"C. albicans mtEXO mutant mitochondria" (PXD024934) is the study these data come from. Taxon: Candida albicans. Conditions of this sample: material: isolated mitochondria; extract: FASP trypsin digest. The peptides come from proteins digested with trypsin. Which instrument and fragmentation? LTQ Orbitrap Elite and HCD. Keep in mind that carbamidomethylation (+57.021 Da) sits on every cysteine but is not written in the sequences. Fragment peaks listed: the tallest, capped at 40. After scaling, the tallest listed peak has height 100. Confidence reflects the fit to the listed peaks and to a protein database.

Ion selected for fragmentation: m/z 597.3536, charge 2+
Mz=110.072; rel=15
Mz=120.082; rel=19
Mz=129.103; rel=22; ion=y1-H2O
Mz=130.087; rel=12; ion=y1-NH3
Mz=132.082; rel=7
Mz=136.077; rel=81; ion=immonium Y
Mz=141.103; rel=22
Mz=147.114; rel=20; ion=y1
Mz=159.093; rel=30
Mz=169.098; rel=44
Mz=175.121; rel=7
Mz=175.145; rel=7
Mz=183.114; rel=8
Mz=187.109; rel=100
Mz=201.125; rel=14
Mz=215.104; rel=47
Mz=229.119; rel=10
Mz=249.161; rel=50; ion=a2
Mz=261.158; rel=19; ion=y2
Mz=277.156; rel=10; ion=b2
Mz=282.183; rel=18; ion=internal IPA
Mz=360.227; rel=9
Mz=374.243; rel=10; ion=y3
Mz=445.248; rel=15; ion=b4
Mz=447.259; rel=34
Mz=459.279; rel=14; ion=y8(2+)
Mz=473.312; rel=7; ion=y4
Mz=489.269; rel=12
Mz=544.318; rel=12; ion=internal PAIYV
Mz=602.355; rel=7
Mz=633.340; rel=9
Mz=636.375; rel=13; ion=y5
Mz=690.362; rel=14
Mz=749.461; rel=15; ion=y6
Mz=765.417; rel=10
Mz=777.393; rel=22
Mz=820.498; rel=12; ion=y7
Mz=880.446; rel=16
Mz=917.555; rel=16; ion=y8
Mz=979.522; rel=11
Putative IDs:
#1 YIPAIYVLNK (99%)
Modified residues: none | Elemental formula: C59H92N12O14 | Precursor error: +5.9 ppm | Cleavages seen: 8 of 9 | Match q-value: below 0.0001 | Protein: GTP-binding protein (DRG1, Q5A779) | Protein positions: 241-250 | Protein's organism: Candida albicans | Neutral mass: 1192.693 Da
Likely co-fragmented peptide: DVVDYIENVK, charge 2, m/z 597.31; its peaks: b2 215.104, y3 360.227, y4 489.269, y5 602.355, y6 765.417, y7 880.446, y8 979.522